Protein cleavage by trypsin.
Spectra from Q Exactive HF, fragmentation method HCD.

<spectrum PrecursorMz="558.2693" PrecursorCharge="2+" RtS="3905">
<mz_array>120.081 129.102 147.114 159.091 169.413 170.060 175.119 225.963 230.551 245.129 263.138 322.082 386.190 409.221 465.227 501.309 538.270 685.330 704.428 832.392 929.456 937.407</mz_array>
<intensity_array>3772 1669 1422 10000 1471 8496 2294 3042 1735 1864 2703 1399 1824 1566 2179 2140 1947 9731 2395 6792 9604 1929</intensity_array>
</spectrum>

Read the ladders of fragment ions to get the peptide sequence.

Taking the precursor at m/z 558.2693 with its charge of 2+, we get a neutral mass of 1114.524 Da.

Series: y; read from: C-terminus; start: water plus a proton (19.018):
y1 175.119: +156.101 = R
y3 409.221: +234.102 = a gap that could be A + Y, or F + S, or H + P
y4 538.270: +129.049 = E
y5 685.330: +147.060 = F
y6 832.392: +147.062 = F
y7 929.456: +97.064 = P
Step from the last y ion to MH+: 186.08 = W

From these steps alone: WPFFE<234.102>R.

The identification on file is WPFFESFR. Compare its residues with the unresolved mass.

SF weighs 234.100, for the gap of 234.102.
Peptide mass: 1114.524 Da (calculated).

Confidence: 0.99
Annotated peaks:
175.119,y1
409.221,y3
538.270,y4
685.330,y5
832.392,y6
929.456,y7
465.227,y7^2
245.129,internal PF
120.081,imm. F
159.091,imm. W